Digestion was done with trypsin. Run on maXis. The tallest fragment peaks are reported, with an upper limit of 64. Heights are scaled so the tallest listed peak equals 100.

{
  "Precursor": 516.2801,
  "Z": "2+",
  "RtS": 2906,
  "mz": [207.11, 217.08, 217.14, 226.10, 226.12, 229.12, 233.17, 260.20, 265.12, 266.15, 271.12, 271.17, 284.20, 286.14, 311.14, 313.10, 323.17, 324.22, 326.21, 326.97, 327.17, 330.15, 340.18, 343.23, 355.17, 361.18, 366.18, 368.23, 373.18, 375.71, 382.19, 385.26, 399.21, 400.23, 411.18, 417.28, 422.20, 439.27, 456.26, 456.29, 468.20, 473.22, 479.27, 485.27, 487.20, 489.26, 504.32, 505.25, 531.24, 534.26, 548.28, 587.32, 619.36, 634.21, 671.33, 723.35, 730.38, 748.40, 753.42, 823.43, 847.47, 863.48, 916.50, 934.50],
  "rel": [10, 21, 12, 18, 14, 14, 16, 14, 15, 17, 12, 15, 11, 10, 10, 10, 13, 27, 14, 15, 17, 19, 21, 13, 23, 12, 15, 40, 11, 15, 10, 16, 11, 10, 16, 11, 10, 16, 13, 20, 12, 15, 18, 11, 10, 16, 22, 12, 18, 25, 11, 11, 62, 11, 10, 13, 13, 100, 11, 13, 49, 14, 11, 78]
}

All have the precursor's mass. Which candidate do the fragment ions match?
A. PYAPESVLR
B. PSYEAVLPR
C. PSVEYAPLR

C. Matches among the b and y ions: 1 for A, 3 for B and 6 for C.

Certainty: 0.99
Annotated peaks:
266.15  b3-H2O
368.23  y3-NH3
385.26  y3
439.27  y4-NH3
456.29  y4
619.36  y5
748.40  y6
847.47  y7
916.50  y8-H2O
934.50  y8